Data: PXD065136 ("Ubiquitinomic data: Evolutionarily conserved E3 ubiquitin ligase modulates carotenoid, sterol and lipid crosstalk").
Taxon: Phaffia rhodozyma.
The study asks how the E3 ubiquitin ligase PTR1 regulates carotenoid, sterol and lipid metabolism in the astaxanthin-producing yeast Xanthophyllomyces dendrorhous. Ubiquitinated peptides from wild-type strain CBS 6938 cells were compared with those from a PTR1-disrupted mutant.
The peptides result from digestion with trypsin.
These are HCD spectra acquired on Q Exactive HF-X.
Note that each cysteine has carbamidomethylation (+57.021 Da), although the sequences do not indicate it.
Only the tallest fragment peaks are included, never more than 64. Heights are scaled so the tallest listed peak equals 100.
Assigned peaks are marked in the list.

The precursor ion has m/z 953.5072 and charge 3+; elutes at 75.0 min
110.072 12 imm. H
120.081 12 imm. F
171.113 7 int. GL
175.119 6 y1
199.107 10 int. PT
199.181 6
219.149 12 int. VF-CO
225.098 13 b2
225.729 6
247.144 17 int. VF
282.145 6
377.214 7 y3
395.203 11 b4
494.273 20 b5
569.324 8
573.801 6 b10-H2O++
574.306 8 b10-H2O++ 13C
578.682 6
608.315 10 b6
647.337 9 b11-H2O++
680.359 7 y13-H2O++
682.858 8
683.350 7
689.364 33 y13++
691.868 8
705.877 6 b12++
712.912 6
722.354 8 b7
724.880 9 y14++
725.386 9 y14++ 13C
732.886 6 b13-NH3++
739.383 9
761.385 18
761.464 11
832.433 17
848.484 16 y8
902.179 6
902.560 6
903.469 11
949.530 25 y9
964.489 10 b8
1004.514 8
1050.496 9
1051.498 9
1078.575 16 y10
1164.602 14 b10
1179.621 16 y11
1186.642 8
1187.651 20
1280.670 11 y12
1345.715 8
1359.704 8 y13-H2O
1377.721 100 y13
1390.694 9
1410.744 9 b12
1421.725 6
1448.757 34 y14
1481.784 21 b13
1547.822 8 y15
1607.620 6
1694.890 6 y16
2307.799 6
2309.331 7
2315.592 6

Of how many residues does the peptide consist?
Length: 26 residues.

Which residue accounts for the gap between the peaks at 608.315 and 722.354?
Gap: 114.039 | Match: asparagine (N) | Residue mass: 114.043

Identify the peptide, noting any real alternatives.
HSGLVNNK[+114.0429]TVFVAPTTETSGLTLTTR (confidence 0.99)

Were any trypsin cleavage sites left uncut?
Missed cleavages: none.